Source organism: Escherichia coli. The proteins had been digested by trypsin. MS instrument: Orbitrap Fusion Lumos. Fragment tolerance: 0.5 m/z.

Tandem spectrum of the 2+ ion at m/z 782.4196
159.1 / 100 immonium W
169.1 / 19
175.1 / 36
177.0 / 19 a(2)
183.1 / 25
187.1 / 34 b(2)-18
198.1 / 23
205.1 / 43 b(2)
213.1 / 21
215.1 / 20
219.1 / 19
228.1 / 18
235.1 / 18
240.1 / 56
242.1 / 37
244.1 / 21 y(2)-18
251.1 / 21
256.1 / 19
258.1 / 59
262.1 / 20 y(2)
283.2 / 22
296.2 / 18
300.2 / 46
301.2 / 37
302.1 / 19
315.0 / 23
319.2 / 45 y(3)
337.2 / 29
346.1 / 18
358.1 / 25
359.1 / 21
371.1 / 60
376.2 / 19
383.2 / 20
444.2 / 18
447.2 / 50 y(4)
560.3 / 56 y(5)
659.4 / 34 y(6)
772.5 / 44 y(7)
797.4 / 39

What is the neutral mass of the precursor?
1562.825 Da [(m/z − 1.00728) × 2].

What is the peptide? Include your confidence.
{"FGSGWAWLVLKGDK": "99%"}